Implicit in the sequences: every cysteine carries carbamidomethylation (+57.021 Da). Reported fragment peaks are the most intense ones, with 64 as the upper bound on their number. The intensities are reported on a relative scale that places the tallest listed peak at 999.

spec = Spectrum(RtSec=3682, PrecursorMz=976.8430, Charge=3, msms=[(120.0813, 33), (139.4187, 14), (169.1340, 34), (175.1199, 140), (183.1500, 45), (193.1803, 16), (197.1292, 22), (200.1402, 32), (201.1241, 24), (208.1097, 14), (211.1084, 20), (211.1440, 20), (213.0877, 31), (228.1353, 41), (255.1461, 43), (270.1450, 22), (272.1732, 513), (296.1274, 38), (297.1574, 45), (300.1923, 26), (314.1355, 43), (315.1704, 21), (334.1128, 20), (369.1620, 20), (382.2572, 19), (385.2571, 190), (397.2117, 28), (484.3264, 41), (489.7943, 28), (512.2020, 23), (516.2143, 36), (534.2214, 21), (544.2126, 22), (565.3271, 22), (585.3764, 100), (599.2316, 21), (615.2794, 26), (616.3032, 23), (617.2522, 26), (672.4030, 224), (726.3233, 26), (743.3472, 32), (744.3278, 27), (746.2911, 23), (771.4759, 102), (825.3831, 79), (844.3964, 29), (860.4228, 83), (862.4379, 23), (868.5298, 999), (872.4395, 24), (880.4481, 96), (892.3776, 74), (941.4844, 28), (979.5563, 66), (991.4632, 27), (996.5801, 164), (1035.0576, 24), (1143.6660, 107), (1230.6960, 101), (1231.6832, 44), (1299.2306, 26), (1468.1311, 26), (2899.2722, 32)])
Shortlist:
1) NLSMDSLVVPLPN[Deamidated]TSESFQPVSTVLPR, confident, 99%
Formula: C129H210N32O43S
Explained intensity: 82%
Species: Homo sapiens
Observed mass: 2927.507 Da
Peak assignments: y1 +R (175.1199), y2 +P (272.1732), y3 +L (385.2571), y4 +V (484.3264), y5 +T (585.3764), y6 +S (672.4030), y7 +V (771.4759), y8 +P (868.5298), y9 +Q (996.5801), y10 +F (1143.6660), y11 +S (1230.6960), y16^2+ (880.4481), y19^2+ +VPL (1035.0576), b2 +NL (228.1353), b3 +S (315.1704), b8 (860.4228), y2-NH3 (255.1461), y9-NH3 (979.5563), y9-H2O^2+ (489.7943), b2-NH3 (211.1084), b3-H2O (297.1574), b5-NH3 (544.2126), b7-H2O (743.3472), b7-NH3 (744.3278), b9-H2O (941.4844), a2 (200.1402), internal VP-CO (169.1340), internal PL-CO (183.1500), internal VP (197.1292), internal LS (201.1241), internal PL (211.1440), internal PN[Deamidated] (213.0877), internal PN[Deamidated]T-H2O (296.1274), internal SLV (300.1923), internal PN[Deamidated]T (314.1355), Imm-F (120.0813)

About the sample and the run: The sample originates from Homo sapiens. Digestion was done with trypsin. How were the ions fragmented? By HCD.